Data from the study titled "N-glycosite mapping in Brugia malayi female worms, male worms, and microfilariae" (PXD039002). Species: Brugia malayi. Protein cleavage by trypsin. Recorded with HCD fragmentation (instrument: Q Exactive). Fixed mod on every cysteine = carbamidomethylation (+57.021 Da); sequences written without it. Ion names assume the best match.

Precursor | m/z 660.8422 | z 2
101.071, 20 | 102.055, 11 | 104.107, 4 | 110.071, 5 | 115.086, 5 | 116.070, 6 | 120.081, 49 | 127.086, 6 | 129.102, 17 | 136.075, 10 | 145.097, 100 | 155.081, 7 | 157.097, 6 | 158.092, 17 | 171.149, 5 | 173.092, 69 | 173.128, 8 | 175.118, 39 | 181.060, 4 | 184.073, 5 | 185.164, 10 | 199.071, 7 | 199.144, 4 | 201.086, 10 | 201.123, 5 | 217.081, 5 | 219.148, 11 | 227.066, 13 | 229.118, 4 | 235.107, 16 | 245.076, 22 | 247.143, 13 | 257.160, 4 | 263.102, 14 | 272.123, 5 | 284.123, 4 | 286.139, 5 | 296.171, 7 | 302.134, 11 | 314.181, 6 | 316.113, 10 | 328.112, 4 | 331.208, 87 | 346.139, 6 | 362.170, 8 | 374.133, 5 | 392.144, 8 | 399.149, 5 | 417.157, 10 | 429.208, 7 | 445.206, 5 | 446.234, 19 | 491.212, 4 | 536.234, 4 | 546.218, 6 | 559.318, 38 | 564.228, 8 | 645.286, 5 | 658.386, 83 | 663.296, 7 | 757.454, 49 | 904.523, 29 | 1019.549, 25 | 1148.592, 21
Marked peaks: {"175.118": "y1", "331.208": "y3", "446.234": "y4", "559.318": "y5", "658.386": "y6", "757.454": "y7", "904.523": "y8", "1019.549": "y9", "1148.592": "y10", "173.092": "b2", "302.134": "b3", "417.157": "b4", "564.228": "b5", "663.296": "b6", "158.092": "y1-NH3", "257.160": "y2-NH3", "314.181": "y3-NH3", "429.208": "y4-NH3", "155.081": "b2-H2O", "284.123": "b3-H2O", "399.149": "b4-H2O", "546.218": "b5-H2O", "645.286": "b6-H2O", "145.097": "a2", "536.234": "a5", "129.102": "internal GV-CO", "157.097": "internal GV", "171.149": "internal VV-CO", "199.144": "internal VV", "201.086": "internal AE", "201.123": "internal ID-CO", "217.081": "internal ED-CO", "219.148": "internal FV-CO", "227.066": "internal ED-H2O", "229.118": "internal ID", "235.107": "internal DF-CO", "245.076": "internal ED", "247.143": "internal FV", "263.102": "internal DF", "272.123": "internal DGV", "286.139": "internal IDG", "316.113": "internal AED", "362.170": "internal DFV", "374.133": "internal EDF-H2O", "392.144": "internal EDF", "491.212": "internal EDFV", "102.055": "imm. E", "120.081": "imm. F"}
Suggested sequence: TAEDFVVIDGVR
Probability: 0.99
Modifications: none
Formula: C58H93N15O20
Explained intensity: 89%
Backbone bonds with an ion: 9 of 11
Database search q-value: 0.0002
Order not shown by the fragments: T1-A2, G10-V11